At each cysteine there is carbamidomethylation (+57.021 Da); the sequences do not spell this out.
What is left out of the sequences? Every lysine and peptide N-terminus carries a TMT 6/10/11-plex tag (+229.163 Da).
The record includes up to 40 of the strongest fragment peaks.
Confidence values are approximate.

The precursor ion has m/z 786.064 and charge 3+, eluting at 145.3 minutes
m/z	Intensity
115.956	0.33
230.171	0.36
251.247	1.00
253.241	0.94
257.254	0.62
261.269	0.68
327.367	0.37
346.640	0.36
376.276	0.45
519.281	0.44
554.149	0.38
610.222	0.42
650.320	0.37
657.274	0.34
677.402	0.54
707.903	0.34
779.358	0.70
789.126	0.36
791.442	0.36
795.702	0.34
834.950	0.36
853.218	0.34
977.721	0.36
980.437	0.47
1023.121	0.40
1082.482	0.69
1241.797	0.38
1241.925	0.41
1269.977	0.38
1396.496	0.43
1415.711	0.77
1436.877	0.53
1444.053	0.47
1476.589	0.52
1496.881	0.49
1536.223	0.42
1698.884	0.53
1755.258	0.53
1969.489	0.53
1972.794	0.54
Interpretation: SAMMEGSGTLEDQLEATK
Estimated confidence: fairly high
Modified residues: only the fixed ones | Formula: C92[13C]8H168N22[15N]2O36S2 | Backbone bonds with an ion: 6 of 17 | Species: Mytilus galloprovincialis | Residues the ladder does not order: S1-M3, G6-G8, T9-L14, E15-T17
Annotated peaks: whole tag = 230.171; y1 = 376.276; b3 = 519.281; b4 = 650.320; y4 = 677.402; b5 = 779.358; b8 = 980.437

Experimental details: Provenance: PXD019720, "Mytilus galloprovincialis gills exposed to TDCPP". The specimen is from Mytilus galloprovincialis. Recorded for this sample: run type: fraction series; material: gills; mixed conditions: control, solvent control (acetone) and TDCPP 10 µg/L at 7 and 28 days; extract: high pH reversed-phase peptide fraction; fraction: fraction 3. Digest: trypsin. Run on LTQ Orbitrap Elite.